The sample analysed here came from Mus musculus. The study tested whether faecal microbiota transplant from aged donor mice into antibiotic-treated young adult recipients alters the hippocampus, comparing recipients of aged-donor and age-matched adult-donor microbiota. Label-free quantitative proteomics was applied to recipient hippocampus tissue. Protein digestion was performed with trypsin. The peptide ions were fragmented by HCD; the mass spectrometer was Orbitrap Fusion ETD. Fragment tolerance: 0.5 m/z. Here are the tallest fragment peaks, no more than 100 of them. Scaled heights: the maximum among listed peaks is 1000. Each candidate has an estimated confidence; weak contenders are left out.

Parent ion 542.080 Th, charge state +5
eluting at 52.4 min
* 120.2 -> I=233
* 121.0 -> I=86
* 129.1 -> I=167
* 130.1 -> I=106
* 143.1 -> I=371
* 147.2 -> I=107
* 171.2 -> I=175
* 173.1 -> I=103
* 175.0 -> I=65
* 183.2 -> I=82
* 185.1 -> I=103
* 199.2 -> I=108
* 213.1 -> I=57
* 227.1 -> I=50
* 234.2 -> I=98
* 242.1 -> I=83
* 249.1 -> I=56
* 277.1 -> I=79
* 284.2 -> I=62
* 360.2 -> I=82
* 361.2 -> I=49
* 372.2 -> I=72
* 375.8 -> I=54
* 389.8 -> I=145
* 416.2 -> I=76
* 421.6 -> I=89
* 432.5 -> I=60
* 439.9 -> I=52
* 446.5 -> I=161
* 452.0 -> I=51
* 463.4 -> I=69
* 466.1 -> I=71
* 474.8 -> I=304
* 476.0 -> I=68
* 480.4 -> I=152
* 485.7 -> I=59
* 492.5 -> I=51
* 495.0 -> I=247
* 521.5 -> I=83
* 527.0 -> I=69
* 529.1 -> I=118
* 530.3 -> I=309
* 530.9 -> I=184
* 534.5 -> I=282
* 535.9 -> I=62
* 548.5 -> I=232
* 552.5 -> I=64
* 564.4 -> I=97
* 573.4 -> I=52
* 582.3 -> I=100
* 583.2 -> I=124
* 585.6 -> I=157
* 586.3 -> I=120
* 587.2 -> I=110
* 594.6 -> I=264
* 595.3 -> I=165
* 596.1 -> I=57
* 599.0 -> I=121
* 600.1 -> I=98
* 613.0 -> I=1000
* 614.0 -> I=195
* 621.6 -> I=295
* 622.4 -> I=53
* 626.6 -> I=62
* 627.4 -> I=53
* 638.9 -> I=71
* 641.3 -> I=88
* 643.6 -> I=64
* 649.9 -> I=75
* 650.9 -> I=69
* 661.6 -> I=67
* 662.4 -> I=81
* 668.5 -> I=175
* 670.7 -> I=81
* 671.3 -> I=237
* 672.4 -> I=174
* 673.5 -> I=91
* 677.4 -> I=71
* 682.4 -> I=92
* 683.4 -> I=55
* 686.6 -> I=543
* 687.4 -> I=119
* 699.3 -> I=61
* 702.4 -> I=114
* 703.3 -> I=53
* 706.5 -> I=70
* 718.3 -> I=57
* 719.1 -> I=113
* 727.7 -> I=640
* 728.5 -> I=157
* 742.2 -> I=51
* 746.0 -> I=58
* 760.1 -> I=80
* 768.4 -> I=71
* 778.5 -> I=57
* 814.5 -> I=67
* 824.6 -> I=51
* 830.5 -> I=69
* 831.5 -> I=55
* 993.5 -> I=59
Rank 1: GRQLADHLGFEFFEASAKDNINVK - confident, 99%
Modified residues: none
Elemental formula: C121H184N34O37
Calculated monoisotopic mass: 2705.3562 Da
Bonds covered: 14 of 23
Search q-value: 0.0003
From protein: Ras-related protein Rab-3A (Rab3a, P63011)
Residues: 150-173
Species: Mus musculus
Observed mass: 2705.364 Da
Order taken from the database: G1-A5, A15-A17, D19-I21, N22-V23
Fragment ions: b11++ = 613.0, y19+++ = 727.7, b12++ = 686.6, y10++ = 530.3, b9++ = 474.8, y9++ or y13+++ = 495.0, imm. F = 120.2, b10++ = 548.5, y12++ = 668.5, y1-H2O+ = 129.1, b8++ = 446.5, b7++ = 389.8, y6+ = 702.4, y1+ = 147.2, b6+ = 641.3, y3+ = 360.2, b13++ = 760.1, y7+ = 830.5, b7+ = 778.5, y6+ isotope = 703.3, b14++ = 824.6